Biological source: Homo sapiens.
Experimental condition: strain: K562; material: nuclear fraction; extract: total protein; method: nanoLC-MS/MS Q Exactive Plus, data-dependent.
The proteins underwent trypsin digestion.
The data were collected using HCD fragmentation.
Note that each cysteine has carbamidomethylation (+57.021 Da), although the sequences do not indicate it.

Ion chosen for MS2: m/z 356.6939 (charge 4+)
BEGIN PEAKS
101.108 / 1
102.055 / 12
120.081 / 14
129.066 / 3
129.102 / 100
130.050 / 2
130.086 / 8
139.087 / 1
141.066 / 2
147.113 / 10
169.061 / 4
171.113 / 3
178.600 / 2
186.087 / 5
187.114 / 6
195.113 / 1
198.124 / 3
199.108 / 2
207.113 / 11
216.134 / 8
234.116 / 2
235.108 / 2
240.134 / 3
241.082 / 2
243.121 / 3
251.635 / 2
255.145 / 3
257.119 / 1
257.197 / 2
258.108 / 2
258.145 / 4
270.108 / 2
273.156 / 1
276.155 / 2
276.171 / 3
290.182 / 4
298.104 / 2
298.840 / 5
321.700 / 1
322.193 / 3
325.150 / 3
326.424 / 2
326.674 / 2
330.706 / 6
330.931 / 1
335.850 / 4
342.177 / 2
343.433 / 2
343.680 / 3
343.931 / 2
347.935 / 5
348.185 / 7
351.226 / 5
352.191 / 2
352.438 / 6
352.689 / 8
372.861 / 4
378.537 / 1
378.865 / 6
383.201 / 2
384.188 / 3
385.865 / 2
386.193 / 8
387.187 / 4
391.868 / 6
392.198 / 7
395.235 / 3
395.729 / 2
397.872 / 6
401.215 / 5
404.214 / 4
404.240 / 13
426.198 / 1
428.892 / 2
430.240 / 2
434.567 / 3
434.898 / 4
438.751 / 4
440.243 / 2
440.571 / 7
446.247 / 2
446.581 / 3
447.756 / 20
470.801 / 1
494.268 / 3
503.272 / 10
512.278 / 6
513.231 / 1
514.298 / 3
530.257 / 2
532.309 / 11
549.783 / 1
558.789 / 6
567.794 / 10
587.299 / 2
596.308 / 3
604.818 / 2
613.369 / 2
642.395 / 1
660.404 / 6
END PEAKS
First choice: SKGQESFKKQEK, 99%
Formula: C61H102N18O21
Explained intensity: 63%
Residues whose order the peaks leave open: none
Peak labels: y1 +K = 147.113; y2 +E = 276.155; y3 +Q = 404.214; y4 +K = 532.309; y5 +K = 660.404; y5^2 = 330.706; y6^2 +F = 404.240; y7^2 +S = 447.756; y7^3 = 298.840; y8^2 +E = 512.278; y10^2 +GQ = 604.818; y11^3 +K = 446.247; b2 +SK = 216.134; b3 +G = 273.156; b4 +Q = 401.215; b5 +E = 530.257; y1-H2O = 129.102; y1-NH3 = 130.086; y2-H2O = 258.145; y3-NH3 = 387.187; y4-H2O = 514.298; y5-H2O = 642.395; y5-H2O^2 = 321.700; y5-NH3^2 = 322.193; y6-H2O^2 = 395.235; y6-NH3^2 = 395.729; y7-H2O^2 = 438.751; y8-H2O^2 = 503.272; y9-NH3^2 = 567.794; y10-NH3^2 = 596.308; b2-H2O = 198.124; b2-NH3 = 199.108; b3-H2O = 255.145; b4-H2O = 383.201; b4-NH3 = 384.188; b5-NH3 = 513.231; b5-NH3^2 = 257.119; precursor-H2O^4 = 352.191; precursor-NH3^4 = 352.438; Imm-K = 101.108; Imm-E = 102.055; Imm-F = 120.081; precursor-NH3^4+i = 352.689; y11^3+i = 446.581